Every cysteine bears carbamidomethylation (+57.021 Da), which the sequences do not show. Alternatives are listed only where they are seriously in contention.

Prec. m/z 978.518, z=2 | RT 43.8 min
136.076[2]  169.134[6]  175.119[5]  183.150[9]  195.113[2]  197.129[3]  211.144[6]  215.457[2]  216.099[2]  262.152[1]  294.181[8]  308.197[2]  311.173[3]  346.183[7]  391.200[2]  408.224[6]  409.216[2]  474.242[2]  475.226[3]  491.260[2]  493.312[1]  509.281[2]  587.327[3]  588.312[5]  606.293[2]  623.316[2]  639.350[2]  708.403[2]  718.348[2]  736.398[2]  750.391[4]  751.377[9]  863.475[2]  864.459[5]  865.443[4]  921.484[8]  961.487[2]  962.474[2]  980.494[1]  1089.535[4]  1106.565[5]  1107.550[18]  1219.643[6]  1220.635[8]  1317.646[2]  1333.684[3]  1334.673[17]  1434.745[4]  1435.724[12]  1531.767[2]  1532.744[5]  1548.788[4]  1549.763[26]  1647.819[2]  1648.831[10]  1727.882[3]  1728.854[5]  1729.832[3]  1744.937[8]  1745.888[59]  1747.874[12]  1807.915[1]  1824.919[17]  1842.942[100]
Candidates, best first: {"IPPVNTDLENLYLQGNR": "high, 90%"}
Share of listed intensity explained: 74% | Bond coverage: 14 of 16 | From protein: Fibromodulin (Fmod, Q7TPZ1) | Position in protein: 336-352 | Taxon: Mus musculus
Peak labels:
136.076  imm(Y)
169.134  PV-CO internal
175.119  y1
183.150  a2
195.113  PP internal
197.129  PV internal
211.144  b2
216.099  NT internal
294.181  PPV internal
308.197  b3
311.173  PVN internal
346.183  y3
391.200  NLY internal
408.224  PPVN internal
474.242  y4
587.327  y5
750.391  y6
863.475  y7
962.474  b9-NH3
1089.535  y9-NH3
1106.565  y9
1219.643  y10
1317.646  y11-NH3
1334.673  y11
1435.724  y12
1531.767  y13-H2O
1532.744  y13-NH3
1549.763  y13
1648.831  y14
1727.882  y15-H2O
1728.854  y15-NH3
1745.888  y15
1824.919  y16-H2O
1842.942  y16

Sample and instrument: The sample was taken from Mus musculus. Proteolysis was carried out with trypsin. Spectrometer: Q Exactive HF.